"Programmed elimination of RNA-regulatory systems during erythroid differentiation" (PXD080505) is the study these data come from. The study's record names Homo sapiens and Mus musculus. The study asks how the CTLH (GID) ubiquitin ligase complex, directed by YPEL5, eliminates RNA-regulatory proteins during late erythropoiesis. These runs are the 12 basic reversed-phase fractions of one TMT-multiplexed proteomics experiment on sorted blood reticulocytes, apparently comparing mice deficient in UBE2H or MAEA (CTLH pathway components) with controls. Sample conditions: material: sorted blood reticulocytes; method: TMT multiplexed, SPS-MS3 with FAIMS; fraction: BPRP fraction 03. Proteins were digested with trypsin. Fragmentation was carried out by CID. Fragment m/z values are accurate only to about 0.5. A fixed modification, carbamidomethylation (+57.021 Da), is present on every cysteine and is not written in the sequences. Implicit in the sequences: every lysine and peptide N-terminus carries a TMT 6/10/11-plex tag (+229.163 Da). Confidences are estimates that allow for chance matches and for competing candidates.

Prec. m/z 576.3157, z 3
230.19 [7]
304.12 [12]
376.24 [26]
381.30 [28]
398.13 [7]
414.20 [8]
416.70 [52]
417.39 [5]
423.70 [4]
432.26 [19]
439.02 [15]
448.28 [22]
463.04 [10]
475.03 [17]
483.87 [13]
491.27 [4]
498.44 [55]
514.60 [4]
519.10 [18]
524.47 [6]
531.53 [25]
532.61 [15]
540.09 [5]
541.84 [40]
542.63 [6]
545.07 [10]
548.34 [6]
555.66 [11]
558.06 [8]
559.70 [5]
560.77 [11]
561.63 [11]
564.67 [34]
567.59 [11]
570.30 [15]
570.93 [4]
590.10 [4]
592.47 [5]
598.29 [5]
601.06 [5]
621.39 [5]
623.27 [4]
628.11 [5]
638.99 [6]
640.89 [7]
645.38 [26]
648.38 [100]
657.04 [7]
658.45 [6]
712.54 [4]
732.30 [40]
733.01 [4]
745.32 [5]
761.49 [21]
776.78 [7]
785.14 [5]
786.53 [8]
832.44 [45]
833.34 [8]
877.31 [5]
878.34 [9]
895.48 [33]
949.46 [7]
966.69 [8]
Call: TFAVLAYSNVQER
Estimated probability: 99%
Elemental formula: C75[13C]4H124N19[15N]O23
Error: -0.0 ppm
Matched intensity: 58%
Measured neutral mass: 1725.925 Da
Order not shown by the fragments: T1-L5, N9-V10, E12-R13
Assigned peaks: 304.12 is y2, 432.26 is y3, 645.38 is y5, 732.30 is y6, 895.48 is y7, 448.28 is y7²⁺, 483.87 is y8²⁺, 761.49 is b5, 381.30 is b5²⁺, 832.44 is b6, 416.70 is b6²⁺, 498.44 is b7²⁺, 541.84 is b8²⁺, 712.54 is b11²⁺, 414.20 is y3-H2O, 949.46 is y8-NH3, 648.38 is b4 or b10²⁺, 570.30 is p-H2O³⁺, 833.34 is b6 13C